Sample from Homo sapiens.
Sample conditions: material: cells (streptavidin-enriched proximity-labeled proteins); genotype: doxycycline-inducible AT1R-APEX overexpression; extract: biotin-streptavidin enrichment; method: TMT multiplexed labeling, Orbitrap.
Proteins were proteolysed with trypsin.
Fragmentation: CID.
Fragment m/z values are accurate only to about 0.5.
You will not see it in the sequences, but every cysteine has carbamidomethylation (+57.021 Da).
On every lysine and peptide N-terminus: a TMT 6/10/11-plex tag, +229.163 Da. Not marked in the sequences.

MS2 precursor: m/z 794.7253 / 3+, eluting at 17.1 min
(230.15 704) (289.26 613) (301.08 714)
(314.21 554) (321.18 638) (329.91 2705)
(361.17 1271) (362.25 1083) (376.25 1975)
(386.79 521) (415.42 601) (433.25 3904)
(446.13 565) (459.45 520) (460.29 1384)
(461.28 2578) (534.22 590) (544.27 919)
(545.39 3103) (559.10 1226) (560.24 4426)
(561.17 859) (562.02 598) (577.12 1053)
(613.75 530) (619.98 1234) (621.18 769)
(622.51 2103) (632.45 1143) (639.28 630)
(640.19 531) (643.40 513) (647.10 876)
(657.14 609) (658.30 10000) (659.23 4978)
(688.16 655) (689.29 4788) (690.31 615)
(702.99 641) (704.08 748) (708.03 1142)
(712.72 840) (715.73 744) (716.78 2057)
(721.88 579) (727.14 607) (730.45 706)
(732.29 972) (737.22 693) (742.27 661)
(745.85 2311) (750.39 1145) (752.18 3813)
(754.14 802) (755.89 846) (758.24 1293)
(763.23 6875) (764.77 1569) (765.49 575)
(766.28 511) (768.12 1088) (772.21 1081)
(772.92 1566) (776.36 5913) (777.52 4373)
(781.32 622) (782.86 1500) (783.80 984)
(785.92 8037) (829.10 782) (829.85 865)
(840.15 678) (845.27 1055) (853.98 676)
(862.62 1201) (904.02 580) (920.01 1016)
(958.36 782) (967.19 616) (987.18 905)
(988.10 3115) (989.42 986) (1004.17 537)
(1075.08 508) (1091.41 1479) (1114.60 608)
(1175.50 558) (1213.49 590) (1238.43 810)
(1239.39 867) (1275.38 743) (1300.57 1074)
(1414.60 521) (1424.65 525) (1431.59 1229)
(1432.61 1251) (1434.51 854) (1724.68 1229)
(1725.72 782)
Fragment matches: 376.25 y1 +K, 433.25 y2 +G, 658.30 y4 +PQ, 329.91 y4^2, 772.21 y5 +N, 386.79 y5^2, 958.36 y7 +EG, 732.29 y12^2, 446.13 b2 +SE, 545.39 b3 +V, 632.45 b4 +S, 689.29 b5 +G, 776.36 b6 +S, 1091.41 b10, 1238.43 b11 +F, 619.98 b11^2, 1424.65 b13 +GE, 712.72 b13^2, 1724.68 b16 +EGN, 1004.17 b19^2 +PQG, 758.24 b6-18, 639.28 b12-18^2, 853.98 b16-18^2, 289.26 a1, 544.27 y3-17 or y8^2, 659.23 y4 isotope, 690.31 b5 isotope, 1725.72 b16 isotope
Candidate: SEVSGSGSGNFGEEGNPQGK - firm, 99%
Chemical formula: C93[13C]8H158N26[15N]2O38
Calculated mass: 2381.1501 Da
Error: +1.7 ppm
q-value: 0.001
Protein's organism: Homo sapiens
Neutral mass: 2381.154 Da
Cleavage: one end was not made by the enzyme
Stretches of unproven order: S1-E2, G7-S8, G9-N10, G12-E13, E14-G15, P17-Q18